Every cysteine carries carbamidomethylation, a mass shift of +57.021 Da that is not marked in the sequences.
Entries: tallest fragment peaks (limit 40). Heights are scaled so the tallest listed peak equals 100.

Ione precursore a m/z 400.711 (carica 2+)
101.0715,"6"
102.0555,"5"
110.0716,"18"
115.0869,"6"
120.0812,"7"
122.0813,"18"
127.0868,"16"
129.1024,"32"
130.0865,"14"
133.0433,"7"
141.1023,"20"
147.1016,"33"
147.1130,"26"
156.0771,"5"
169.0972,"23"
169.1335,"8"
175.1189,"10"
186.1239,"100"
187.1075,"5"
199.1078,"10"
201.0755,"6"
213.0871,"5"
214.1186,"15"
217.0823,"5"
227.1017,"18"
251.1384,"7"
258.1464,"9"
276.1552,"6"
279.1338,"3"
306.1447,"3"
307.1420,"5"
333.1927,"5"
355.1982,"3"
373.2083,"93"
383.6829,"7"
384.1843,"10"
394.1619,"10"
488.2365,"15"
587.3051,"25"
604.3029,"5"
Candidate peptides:
* NVVDPEK [near certain]
Elemental formula: C34H57N9O13
Calculated monoisotopic mass: 799.4076 Da
Cleavages seen: 5 of 6
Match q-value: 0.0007
Residues whose order the peaks leave open: N1-V2
Labelled peaks:
101.0715,"6" (unknown)
102.0555,"5" (Imm-E)
110.0716,"18" (unknown)
115.0869,"6" (unknown)
120.0812,"7" (unknown)
122.0813,"18" (unknown)
127.0868,"16" (unknown)
129.1024,"32" (y1-H2O)
130.0865,"14" (y1-NH3)
133.0433,"7" (unknown)
141.1023,"20" (unknown)
147.1016,"33" (unknown)
147.1130,"26" (y1)
156.0771,"5" (unknown)
169.0972,"23" (unknown)
169.1335,"8" (unknown)
175.1189,"10" (unknown)
186.1239,"100" (a2)
187.1075,"5" (unknown)
199.1078,"10" (int(PE-CO))
201.0755,"6" (unknown)
213.0871,"5" (int(DP))
214.1186,"15" (b2)
217.0823,"5" (unknown)
227.1017,"18" (int(PE))
251.1384,"7" (unknown)
258.1464,"9" (y2-H2O)
276.1552,"6" (y2)
279.1338,"3" (unknown)
306.1447,"3" (unknown)
307.1420,"5" (unknown)
333.1927,"5" (unknown)
355.1982,"3" (y3-H2O)
373.2083,"93" (y3)
383.6829,"7" (unknown)
384.1843,"10" (unknown)
394.1619,"10" (unknown)
488.2365,"15" (y4)
587.3051,"25" (y5)
604.3029,"5" (unknown)

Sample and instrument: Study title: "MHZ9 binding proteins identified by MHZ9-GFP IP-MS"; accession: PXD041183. This one is from Oryza sativa. Sample details: material: etiolated seedlings; treatment: ethylene; dose: 10 μL/L; time: 8 h ethylene, 2-day-old seedlings; extract: GFP-Trap immunoprecipitation. The protease here was trypsin. Spectrometer: Q Exactive.